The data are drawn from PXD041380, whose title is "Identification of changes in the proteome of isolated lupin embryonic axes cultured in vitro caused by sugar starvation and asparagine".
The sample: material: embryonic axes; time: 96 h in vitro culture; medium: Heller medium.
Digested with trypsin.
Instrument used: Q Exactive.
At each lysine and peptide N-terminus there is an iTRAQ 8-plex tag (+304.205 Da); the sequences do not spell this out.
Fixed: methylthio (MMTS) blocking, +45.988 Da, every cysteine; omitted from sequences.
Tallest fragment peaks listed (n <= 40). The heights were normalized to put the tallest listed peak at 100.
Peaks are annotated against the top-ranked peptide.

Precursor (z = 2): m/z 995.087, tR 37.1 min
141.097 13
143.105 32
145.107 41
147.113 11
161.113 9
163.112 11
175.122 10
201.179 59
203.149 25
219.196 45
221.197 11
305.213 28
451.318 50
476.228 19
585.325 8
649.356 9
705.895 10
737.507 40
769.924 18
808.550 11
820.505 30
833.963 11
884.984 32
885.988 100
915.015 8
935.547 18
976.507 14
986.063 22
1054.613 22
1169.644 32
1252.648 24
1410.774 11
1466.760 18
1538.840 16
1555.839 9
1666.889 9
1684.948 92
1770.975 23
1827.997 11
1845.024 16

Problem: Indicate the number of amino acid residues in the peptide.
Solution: 10 amino acid residues.

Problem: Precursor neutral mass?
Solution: (m/z − 1.00728) × 2 = 1988.159 Da.

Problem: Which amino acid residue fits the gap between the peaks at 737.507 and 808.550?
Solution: The gap comes to 71.043. The residue that fits is alanine (A), residue mass 71.037.

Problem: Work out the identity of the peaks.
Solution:
- 305.213: intact tag
- 451.318: y(1)
- 585.325: b(5)^2
- 649.356: b(7)^2
- 705.895: b(8)^2
- 737.507: b(1)
- 769.924: b(9)^2
- 808.550: b(2)
- 820.505: y(5)
- 935.547: y(6)
- 986.063: prec-H2O^2
- 1054.613: b(4)
- 1169.644: b(5)
- 1252.648: y(9)
- 1410.774: b(8)
- 1538.840: b(9)

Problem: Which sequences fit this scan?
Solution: KAMDDAGLQK
ID confidence: 99%